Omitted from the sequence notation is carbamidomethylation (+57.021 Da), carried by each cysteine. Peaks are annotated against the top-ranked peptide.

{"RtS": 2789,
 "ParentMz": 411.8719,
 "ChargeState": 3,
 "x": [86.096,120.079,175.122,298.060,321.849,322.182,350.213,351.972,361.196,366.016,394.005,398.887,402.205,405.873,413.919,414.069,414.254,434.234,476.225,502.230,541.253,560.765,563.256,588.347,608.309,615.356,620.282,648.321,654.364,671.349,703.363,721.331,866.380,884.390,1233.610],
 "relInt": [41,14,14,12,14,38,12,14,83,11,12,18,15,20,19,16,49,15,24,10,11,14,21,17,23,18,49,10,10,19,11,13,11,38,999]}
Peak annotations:
175.122 y1
361.196 y2
476.225 y3
563.256 y4
620.282 y5
721.331 y6
884.390 y7
560.765 y9++
350.213 b3
671.349 b6
866.380 y7-H2O
502.230 y8-H2O++
405.873 p-H2O+++
86.096 immonium L/I
Top candidate: LVHYTGSDWR [99%]
Elemental formula: C56H80N16O16
Intensity explained: 21%
Bonds covered: 8 of 9
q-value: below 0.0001
Order not shown by the fragments: V2-H3

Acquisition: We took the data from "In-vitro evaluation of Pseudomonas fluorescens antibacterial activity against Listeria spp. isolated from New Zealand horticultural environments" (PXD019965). The sample was prepared from Pseudomonas fluorescens. Sample details: material: cells; medium: BHI broth; time: 24 h growth; extract: whole-cell lysate, tryptic digest. Digestion enzyme: trypsin. Instrument: TripleTOF 6600.